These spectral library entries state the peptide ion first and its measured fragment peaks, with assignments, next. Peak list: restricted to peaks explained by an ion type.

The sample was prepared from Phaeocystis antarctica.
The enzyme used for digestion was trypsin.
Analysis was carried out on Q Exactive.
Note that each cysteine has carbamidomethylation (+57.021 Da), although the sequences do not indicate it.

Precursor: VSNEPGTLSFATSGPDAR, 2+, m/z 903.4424
[155.081, 9] "int. PG"
[175.119, 25] "y1"
[216.099, 9] "int. NE-28"
[226.080, 7] "int. NE-18"
[238.120, 12] "int. PGT-18"
[244.092, 25] "int. NE"
[246.156, 59] "y2"
[256.129, 7] "int. PGT"
[283.140, 8] "b3-18"
[301.150, 12] "b3"
[430.196, 14] "b4"
[602.286, 8] "y6"
[688.841, 43] "y14^2"
[703.334, 29] "y7"
[774.377, 27] "y8"
[921.442, 28] "y9"
[1008.470, 57] "y10"
[1121.558, 26] "y11"
[1279.619, 20] "y13"
[1376.681, 100] "y14"
Confidence in the match: 0.90

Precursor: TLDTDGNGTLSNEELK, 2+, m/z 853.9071
[129.102, 9] "y1-18"
[130.086, 7] "y1-17"
[147.112, 11] "y1"
[159.076, 5] "int. GT"
[187.144, 100] "a2"
[199.071, 8] "int. DT-18"
[201.122, 8] "int. LS"
[215.139, 33] "b2"
[217.082, 17] "int. DT"
[229.117, 4] "int. LD"
[260.196, 10] "y2"
[330.165, 20] "b3"
[371.228, 8] "y3-18"
[389.241, 4] "y3"
[528.226, 4] "b5-18"
[719.356, 27] "y6"
[832.443, 18] "y7"
[933.486, 9] "y8"
[990.507, 26] "y9"
[1104.550, 11] "y10"
[1143.559, 4] "y11-18"
[1144.546, 4] "y11-17"
[1161.572, 36] "y11"
[1259.573, 8] "y12-17"
[1276.598, 15] "y12"
[1360.630, 3] "y13-17"
[1377.640, 18] "y13"
[1492.663, 17] "y14"
Confidence in the match: 0.99

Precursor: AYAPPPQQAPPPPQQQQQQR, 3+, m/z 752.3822
[167.118, 10] "int. PP-28"
[169.097, 9] "int. AP"
[175.119, 20] "y1"
[195.113, 16] "int. PP"
[207.113, 51] "a2"
[226.118, 15] "int. PQ"
[235.107, 59] "b2"
[306.144, 25] "b3"
[323.171, 13] "int. PPQ"
[354.175, 18] "int. PQQ"
[403.197, 13] "b4"
[420.222, 25] "int. PPPQ"
[431.232, 10] "y3"
[520.766, 21] "y8^2"
[522.267, 26] "int. PPQQA"
[548.281, 36] "int. PPPQQ"
[559.291, 12] "y4"
[569.292, 85] "y9^2"
[617.816, 67] "y10^2"
[619.319, 100] "int. PPPQQA"
[666.344, 100] "y11^2"
[687.353, 18] "y5"
[815.406, 24] "y6"
[924.456, 31] "b9"
[926.442, 12] "y7-17"
[926.973, 20] "y16^2"
[927.467, 28] "y16^2+i"
[943.467, 11] "y7"
[975.506, 17] "y17^2"
[976.004, 23] "y17^2+i"
[1023.490, 26] "y8-17"
[1040.521, 82] "y8"
[1120.550, 10] "y9-17"
[1137.573, 80] "y9"
[1234.626, 32] "y10"
[1331.677, 50] "y11"
Confidence in the match: 0.99